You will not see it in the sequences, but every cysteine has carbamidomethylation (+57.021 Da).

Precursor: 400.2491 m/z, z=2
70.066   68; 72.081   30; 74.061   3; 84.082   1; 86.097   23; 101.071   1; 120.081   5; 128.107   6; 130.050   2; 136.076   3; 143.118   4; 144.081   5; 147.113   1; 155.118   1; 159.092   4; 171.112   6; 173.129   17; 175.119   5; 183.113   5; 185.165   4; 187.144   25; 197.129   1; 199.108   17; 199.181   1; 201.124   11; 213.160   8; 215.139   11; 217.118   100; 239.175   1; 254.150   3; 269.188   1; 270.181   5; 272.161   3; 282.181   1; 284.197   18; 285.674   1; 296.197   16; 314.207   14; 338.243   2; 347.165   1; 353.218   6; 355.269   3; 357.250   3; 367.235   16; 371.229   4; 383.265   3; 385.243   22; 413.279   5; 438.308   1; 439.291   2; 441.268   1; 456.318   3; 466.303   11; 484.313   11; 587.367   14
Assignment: VTLVAVPT
Confidence: high, 98%
Lower-ranked matches: none
Mods: none
Mass error: -1.8 ppm
Intensity explained: 85%
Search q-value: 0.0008
From protein: DUF7909 domain-containing protein (SMACR_04685, A0A8S8ZVD0)
Residues: 179-186
Measured neutral mass: 798.484 Da
Residues the ladder does not order: V1-T2, P7-T8
Marked peaks:
Imm-P: 70.066
Imm-V: 72.081
Imm-T: 74.061
Imm-L/I: 86.097
int VA-CO: 143.118
int VA: 171.112
a(2): 173.129
b(2)-H2O: 183.113
int LV-CO: 185.165
int TL-CO: 187.144
int VP: 197.129
y(2)-H2O: 199.108
b(2): 201.124
int LV: 213.160
int TL: 215.139
y(2): 217.118
int VAV: 270.181
int LVA: 284.197
b(3)-H2O: 296.197
b(3): 314.207
int VAVP: 367.235
int LVAV: 383.265
int TLVA: 385.243
b(4): 413.279
a(5): 456.318
b(5)-H2O: 466.303
b(5): 484.313

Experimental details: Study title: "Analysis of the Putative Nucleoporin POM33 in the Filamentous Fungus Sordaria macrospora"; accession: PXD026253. The biological source of the sample is Sordaria macrospora. Sample conditions: material: mycelium; medium: biomalt maize medium (BMM), liquid; time: 3 days growth; extract: anti-TagRFP-T pulldown, in-gel tryptic digest. The peptides come from proteins digested with trypsin. The data come from Q Exactive HF. Peaks come from MaxQuant's processed lists, in which most multiply charged fragments are given as 1+.